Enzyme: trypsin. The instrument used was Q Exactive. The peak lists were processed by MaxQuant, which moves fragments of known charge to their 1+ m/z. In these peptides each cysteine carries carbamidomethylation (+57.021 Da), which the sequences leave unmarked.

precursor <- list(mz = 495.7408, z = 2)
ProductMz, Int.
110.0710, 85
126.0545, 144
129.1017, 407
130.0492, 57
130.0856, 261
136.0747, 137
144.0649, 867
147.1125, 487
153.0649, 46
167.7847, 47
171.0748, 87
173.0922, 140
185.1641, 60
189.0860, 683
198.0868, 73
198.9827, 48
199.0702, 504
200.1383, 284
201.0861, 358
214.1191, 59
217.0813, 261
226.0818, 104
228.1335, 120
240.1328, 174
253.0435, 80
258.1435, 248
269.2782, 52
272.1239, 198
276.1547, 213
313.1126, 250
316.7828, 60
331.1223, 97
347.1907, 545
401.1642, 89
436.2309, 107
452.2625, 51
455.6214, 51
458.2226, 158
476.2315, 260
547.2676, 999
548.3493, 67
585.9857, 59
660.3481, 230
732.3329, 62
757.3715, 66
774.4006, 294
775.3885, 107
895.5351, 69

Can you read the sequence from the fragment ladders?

A neutral mass of 989.467 Da follows from the precursor at m/z 495.7408 with charge 2+.

y ions read from the C-terminal end; the starting point is water plus a proton (19.018):
y1 147.1125: +128.0947 = K
y2 276.1547: +129.0422 = E
y3 347.1907: +71.0360 = A
y4 476.2315: +129.0408 = E
y5 547.2676: +71.0361 = A
y6 660.3481: +113.0805 = L/I
y7 774.4006: +114.0525 = N
Gap from the last y ion to MH+: 216.07 = possibly D + T, or E + S

With a proton (1.007) as the starting point, the b ladder from the N-terminus reads:
b2 217.0813: +216.0740 = possibly D + T, or E + S
b3 331.1223: +114.0410 = N

So far the sequence reads [216.0740 Da]NLAEAEK, with masses in place of the unread parts. Each L may be isoleucine.

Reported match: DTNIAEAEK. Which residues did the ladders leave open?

DT weighs 216.075, for the gap of 216.0740.
The peptide's calculated mass is 989.467 Da.

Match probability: 99%
Annotation: 129.1017 is y_1-H2O+, 130.0856 is y_1-NH3+, 147.1125 is y_1+, 173.0922 is internal AE-CO, 189.0860 is a_2+, 199.0702 is b_2-H2O+, 200.1383 is internal NI-CO, 201.0861 is internal AE, 217.0813 is b_2+, 228.1335 is internal NI, 258.1435 is y_2-H2O+, 272.1239 is internal AEA, 276.1547 is y_2+, 313.1126 is b_3-H2O+, 331.1223 is b_3+, 347.1907 is y_3+, 401.1642 is internal AEAE, 458.2226 is y_4-H2O+, 476.2315 is y_4+, 547.2676 is y_5+, 660.3481 is y_6+, 757.3715 is y_7-NH3+, 774.4006 is y_7+